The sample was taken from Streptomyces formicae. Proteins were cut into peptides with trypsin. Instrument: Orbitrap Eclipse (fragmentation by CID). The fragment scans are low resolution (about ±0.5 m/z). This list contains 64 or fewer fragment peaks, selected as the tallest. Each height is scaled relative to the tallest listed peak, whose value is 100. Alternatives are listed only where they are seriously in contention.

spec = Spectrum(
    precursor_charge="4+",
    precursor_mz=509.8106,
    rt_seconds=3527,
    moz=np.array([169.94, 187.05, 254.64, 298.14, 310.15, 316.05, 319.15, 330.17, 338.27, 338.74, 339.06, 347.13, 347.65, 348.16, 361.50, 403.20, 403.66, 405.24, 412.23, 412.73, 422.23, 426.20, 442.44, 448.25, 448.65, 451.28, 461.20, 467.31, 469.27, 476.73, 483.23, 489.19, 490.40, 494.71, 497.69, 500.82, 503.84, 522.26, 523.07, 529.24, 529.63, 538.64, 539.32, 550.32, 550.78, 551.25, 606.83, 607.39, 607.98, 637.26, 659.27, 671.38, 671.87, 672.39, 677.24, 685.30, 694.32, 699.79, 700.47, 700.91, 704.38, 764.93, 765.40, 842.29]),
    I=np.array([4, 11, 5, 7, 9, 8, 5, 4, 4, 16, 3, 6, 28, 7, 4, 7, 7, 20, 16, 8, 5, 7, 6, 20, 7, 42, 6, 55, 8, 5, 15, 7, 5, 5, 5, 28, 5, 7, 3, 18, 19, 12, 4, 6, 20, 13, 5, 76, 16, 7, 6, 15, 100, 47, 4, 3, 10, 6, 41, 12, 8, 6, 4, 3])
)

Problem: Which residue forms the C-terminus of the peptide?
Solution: K, lysine.

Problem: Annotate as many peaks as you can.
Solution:
m/z 451.28: y1
m/z 637.26: y3
m/z 694.32: y4
m/z 347.65: y4++
m/z 412.23: y5++
m/z 550.32: y7++
m/z 551.25: b4++
m/z 607.39: b5++
m/z 671.87: b6++
m/z 700.47: b7++
m/z 764.93: b8++

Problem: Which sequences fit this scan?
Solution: [TMTpro]-K[TMTpro]VTYIEGEGK[TMTpro]
How sure: near certain

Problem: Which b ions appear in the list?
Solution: b4, b5, b6, b7 and b8.